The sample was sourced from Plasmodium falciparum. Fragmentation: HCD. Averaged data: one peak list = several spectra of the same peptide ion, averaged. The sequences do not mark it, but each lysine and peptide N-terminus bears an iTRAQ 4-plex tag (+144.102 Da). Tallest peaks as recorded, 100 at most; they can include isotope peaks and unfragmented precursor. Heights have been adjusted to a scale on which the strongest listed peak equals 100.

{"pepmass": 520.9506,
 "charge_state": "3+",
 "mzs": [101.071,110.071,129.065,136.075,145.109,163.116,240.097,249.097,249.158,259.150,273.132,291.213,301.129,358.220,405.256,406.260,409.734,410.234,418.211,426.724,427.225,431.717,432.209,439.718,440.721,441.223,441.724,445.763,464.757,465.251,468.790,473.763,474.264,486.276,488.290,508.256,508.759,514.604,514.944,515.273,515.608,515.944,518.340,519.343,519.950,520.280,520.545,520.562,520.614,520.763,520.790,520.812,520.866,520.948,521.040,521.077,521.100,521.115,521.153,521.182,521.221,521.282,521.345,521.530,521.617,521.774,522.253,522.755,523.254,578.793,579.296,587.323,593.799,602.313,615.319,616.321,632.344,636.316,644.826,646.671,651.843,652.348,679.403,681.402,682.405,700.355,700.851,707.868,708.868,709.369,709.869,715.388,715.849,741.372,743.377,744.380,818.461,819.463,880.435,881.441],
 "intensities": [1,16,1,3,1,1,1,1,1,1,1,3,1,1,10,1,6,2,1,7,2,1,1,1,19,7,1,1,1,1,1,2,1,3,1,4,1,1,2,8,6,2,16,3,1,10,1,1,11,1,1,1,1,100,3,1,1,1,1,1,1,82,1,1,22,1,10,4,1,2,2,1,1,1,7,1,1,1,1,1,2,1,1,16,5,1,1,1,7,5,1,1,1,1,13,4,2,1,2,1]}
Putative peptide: NVQEQHYINK
Reliability: 99%
Molecular formula: C63[13C]6H109N19[15N]2O20
Calculated mass: 1559.8300 Da
Intensity explained: 58%
Bond coverage: 9 of 9
Order not shown by the fragments: none
Peaks accounted for:
imm Q 101.071
imm H 110.071
imm Y 136.075
intact tag 145.109
b1 259.150
internal HY-CO 273.132
y1 291.213
internal HY 301.129
b2 358.220
y2 405.256
y2 13C 406.260
y5++ 409.734
y5++ 13C 410.234
b6-H2O++ 431.717
b6-NH3++ 432.209
b6++ 440.721
b6++ 13C 441.223
b6++ 13C2 441.724
y6-NH3++ 465.251
y6++ 473.763
y6++ 13C 474.264
b3 486.276
parent-H2O+++ 514.944
parent-NH3+++ 515.273
parent-NH3+++ 13C 515.608
parent-NH3+++ 13C2 515.944
y3 518.340
y3 13C 519.343
parent+++ 520.948
b8++ 578.793
b8++ 13C 579.296
a4 587.323
y8-NH3++ 593.799
y8++ 602.313
b4 615.319
b4 13C 616.321
y9++ 651.843
y9++ 13C 652.348
y4 681.402
y4 13C 682.405
a5 715.388
b5 743.377
b5 13C 744.380
y5 818.461
y5 13C 819.463
b6 880.435
b6 13C 881.441